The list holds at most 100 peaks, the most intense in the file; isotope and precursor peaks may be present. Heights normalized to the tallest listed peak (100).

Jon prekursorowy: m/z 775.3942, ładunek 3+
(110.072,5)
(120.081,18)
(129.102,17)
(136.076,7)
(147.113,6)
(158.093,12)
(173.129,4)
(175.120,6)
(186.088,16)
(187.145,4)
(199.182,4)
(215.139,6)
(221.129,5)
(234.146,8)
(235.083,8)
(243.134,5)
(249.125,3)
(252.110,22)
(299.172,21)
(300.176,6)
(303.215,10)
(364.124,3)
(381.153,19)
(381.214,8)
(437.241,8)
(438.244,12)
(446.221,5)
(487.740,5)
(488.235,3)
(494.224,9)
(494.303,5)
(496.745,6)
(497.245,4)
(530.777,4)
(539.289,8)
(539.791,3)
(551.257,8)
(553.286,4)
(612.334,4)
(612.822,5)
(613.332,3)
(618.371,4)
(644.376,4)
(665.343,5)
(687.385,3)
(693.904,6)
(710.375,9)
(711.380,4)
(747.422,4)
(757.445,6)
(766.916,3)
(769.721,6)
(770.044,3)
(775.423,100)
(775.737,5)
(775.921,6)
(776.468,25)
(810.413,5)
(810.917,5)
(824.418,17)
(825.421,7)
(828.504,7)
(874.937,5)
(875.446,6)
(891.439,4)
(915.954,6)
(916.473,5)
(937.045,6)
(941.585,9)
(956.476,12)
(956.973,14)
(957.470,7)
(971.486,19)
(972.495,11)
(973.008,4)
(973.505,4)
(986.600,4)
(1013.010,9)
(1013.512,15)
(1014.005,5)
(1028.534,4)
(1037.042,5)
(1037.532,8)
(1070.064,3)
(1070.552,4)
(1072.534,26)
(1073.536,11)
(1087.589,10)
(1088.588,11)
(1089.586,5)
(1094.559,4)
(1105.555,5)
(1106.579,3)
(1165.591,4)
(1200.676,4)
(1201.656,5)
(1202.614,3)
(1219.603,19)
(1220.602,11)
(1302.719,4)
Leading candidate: NHEIGPKDTLFTFNSELFSK 99%
Formula: C106H158N26O33
Theoretical neutral mass: 2323.1485 Da
Bond coverage: 14 of 19
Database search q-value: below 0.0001
Protein match: Probable chemotaxis-related protein (MMP0932, Q6LYQ6)
Location: 185-204
Neutral mass: 2323.161 Da
Stretches of unproven order: N1-H2, I4-G5, P6-D8, S15-E16
Peaks accounted for:
* 110.072 = H immonium
* 120.081 = F immonium
* 129.102 = y1-H2O
* 147.113 = y1
* 187.145 = internal-TL-CO
* 215.139 = internal-TL
* 221.129 = internal-FT-CO
* 234.146 = y2
* 235.083 = b2-NH3
* 243.134 = internal-EI
* 249.125 = internal-FT
* 252.110 = b2
* 364.124 = b3-NH3
* 381.153 = b3
* 381.214 = y3
* 446.221 = b8^2+
* 487.740 = b9-H2O^2+
* 488.235 = b9-NH3^2+
* 494.303 = y4
* 496.745 = b9^2+
* 497.245 = b9^2+ iso1
* 551.257 = b5
* 553.286 = b10^2+
* 710.375 = y6
* 711.380 = y6 iso1
* 769.721 = prec-NH3^3+
* 824.418 = y7
* 825.421 = y7 iso1
* 891.439 = b8
* 971.486 = y8
* 972.495 = y8 iso1
* 973.505 = y8 iso2
* 1037.042 = y18^2+
* 1072.534 = y9
* 1073.536 = y9 iso1
* 1219.603 = y10
* 1220.602 = y10 iso1

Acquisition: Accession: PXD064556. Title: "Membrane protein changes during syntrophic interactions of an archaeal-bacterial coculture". The study's record names Nitratidesulfovibrio vulgaris str. Hildenborough and Methanococcus maripaludis S2. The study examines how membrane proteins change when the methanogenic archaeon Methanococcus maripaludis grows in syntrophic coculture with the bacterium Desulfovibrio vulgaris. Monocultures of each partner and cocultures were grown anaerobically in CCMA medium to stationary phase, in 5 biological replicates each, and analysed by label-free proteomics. Sample conditions: treatment: monoculture; material: whole cells; medium: CCMA medium, anaerobic, 37 °C; time: stationary phase. The protease used was trypsin. The instrument in this experiment was Orbitrap Exploris 480; ions were fragmented by HCD.